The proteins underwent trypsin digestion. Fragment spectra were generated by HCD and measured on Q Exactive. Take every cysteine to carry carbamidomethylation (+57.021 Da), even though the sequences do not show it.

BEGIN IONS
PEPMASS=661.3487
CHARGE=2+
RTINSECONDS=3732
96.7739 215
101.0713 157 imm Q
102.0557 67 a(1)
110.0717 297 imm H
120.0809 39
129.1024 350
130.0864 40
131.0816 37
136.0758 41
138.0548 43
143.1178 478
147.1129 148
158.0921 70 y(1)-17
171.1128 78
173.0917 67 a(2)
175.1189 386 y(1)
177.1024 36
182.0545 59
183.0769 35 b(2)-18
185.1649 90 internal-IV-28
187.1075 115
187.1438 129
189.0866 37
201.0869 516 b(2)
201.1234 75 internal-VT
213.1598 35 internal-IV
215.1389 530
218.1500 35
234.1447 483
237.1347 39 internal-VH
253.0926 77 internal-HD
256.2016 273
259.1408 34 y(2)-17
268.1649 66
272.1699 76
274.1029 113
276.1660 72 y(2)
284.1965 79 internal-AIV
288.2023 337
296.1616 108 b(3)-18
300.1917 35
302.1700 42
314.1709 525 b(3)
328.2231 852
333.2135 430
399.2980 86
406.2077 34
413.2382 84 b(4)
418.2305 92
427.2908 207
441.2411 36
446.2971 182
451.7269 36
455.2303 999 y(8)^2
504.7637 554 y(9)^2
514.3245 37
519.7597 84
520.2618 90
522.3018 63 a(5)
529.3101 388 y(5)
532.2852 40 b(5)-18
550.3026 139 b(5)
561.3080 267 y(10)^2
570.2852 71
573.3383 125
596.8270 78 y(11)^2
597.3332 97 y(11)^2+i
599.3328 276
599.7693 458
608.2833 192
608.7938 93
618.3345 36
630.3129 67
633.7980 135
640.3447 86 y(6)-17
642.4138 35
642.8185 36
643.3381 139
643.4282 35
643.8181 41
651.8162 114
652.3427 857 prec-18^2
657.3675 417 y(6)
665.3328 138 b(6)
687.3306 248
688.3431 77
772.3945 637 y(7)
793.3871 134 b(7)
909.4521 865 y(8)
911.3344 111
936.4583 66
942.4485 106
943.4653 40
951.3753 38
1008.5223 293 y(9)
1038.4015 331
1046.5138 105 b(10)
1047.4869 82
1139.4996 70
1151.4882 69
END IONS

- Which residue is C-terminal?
  The residue is arginine (R).

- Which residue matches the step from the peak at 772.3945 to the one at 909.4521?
  For a gap of 137.0576, the match is histidine (H), with residue mass 137.0589.

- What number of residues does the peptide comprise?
  Its length is 12 residues.

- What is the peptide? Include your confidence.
  1. EAIVHDQPGVTR (99%)

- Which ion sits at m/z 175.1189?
  m/z 175.1189 is y(1): the last residue (R), charge 1+.

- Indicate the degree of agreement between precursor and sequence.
  We calculate m/z 661.3466, so the error is +3.2 ppm.